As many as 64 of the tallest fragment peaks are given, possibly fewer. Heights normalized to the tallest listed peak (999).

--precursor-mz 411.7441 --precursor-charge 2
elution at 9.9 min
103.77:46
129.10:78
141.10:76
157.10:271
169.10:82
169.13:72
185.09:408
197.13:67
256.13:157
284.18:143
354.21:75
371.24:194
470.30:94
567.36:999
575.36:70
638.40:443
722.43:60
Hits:
* SPAPVPVR (99%)
Elemental formula: C37H63N11O10 | Calculated monoisotopic mass: 821.4759 Da | Precursor mass error: -2.8 ppm | Observed mass: 821.474 Da
Assigned peaks:
- 371.24: y3+
- 470.30: y4+
- 567.36: y5+
- 284.18: y5++
- 638.40: y6+
- 185.09: b2+
- 256.13: b3+
- 354.21: y3-NH3+
- 157.10: a2+
- 141.10: internal-PA-CO
- 169.10: internal-PA
- 169.13: internal-PV-CO
- 197.13: internal-PV

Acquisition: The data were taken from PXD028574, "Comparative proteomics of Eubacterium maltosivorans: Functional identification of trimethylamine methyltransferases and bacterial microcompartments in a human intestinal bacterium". Sample species: Eubacterium maltosivorans. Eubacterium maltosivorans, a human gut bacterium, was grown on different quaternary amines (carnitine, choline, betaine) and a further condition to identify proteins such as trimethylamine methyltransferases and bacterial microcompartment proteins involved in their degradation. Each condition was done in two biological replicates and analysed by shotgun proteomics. The sample: material: cells; medium: basal medium with 2.5 g/L peptone and 2.5 g/L yeast extract; treatment: betaine; dose: 20 mM; time: late exponential phase. Digestion enzyme: trypsin. Instrument = Orbitrap Exploris 480; fragmentation = HCD.